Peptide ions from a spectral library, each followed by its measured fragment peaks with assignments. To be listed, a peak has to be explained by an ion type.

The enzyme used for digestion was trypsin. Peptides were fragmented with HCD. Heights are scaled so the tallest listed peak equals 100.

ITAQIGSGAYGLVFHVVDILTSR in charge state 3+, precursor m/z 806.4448
136.076 (9%) <imm. Y>
173.093 (10%) <internal TA>
175.119 (10%) <y1>
187.143 (27%) <a2>
197.128 (29%) <b2-H2O>
200.102 (25%) <internal AQ>
215.138 (50%) <b2>
268.164 (26%) <b3-H2O>
301.149 (25%) <internal TAQ>
414.235 (35%) <b4>
589.362 (27%) <y5>
704.381 (10%) <y6>
728.410 (18%) <y13^2>
803.454 (24%) <y7>
809.955 (13%) <y14^2>
810.457 (19%) <y14^2 iso1>
902.532 (22%) <y8>
946.011 (100%) <y18^2>
1002.549 (37%) <y19^2>
1003.054 (54%) <y19^2 iso1>
1039.595 (38%) <y9>
1102.091 (19%) <y21^2>
1102.602 (36%) <y21^2 iso1>
1186.642 (52%) <y10>
1285.706 (26%) <y11>
1455.857 (19%) <y13>
Est. probability: 99%

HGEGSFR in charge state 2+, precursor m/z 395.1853
84.044 (7%) <imm. E-H2O>
102.055 (7%) <imm. E>
110.071 (100%) <imm. H>
120.080 (9%) <imm. F>
158.092 (11%) <y1-NH3>
167.093 (5%) <a2>
175.118 (34%) <y1>
195.087 (21%) <b2>
305.162 (7%) <y2-NH3>
466.240 (20%) <y4>
595.282 (15%) <y5>
652.304 (89%) <y6>
Est. probability: 95%